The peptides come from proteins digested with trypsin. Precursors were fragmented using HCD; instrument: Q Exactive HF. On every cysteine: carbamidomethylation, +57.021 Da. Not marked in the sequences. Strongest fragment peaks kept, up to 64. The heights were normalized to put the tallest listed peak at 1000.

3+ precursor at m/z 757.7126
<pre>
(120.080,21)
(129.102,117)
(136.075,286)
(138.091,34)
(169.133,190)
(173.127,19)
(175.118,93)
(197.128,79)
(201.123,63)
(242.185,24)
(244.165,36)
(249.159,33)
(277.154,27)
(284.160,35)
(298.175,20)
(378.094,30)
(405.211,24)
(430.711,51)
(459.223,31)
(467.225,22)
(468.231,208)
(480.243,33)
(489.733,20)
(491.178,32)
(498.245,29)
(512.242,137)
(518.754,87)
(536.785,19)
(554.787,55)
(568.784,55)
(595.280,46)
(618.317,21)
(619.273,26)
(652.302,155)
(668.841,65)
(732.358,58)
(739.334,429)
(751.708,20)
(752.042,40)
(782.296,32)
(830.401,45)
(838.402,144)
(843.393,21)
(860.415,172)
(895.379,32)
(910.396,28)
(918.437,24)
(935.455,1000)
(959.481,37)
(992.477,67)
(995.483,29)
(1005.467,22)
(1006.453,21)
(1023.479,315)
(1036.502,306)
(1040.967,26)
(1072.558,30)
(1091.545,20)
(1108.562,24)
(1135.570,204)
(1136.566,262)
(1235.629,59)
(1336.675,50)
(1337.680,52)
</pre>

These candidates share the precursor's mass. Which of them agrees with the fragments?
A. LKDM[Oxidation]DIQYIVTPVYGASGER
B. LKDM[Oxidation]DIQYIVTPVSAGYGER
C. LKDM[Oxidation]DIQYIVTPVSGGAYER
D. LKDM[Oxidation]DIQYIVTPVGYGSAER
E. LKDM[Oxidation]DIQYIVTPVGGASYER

Candidate C, LKDM[Oxidation]DIQYIVTPVSGGAYER. b and y ions that find a matching peak: 21 for A, 22 for B, 24 for C, 21 for D and 22 for E.

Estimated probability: 99%
Fragment ions:
- 935.455: y9
- 739.334: y7
- 1023.479: b8
- 1036.502: y10
- 136.075: immonium Y
- 1136.566: b9
- 468.231: y9 2+
- 1135.570: y11
- 169.133: internal-PV-CO
- 860.415: b7
- 652.302: y6
- 838.402: y8
- 512.242: b8 2+
- 175.118: y1
- 518.754: y10 2+
- 197.128: internal-PV
- 668.841: b11 2+
- 201.123: internal-VT
- 1235.629: b10
- 732.358: b6
- 568.784: b9 2+
- 1337.680: b11 isotope
- 430.711: b7 2+
- 1336.675: b11
- 595.280: y5
- 752.042: precursor-NH3 3+
- 959.481: b8-CH4SO
- 284.160: internal-PVS
- 249.159: internal-YI-CO
- 491.178: internal-DM[Oxidation]DI
- 459.223: y9-H2O 2+
- 1072.558: b9-CH4SO
- 378.094: internal-DM[Oxidation]D
- 995.483: a8
- 277.154: internal-YI
- 619.273: b5
- 405.211: internal-IQY
- 242.185: b2
- 1108.562: a9
- 918.437: y9-NH3
- 467.225: y3
- 1005.467: b8-H2O
- 618.317: b10 2+
- 843.393: b7-NH3
- 1006.453: b8-NH3
- 751.708: precursor-H2O 3+
- 298.175: internal-VTP
- 173.127: internal-VT-CO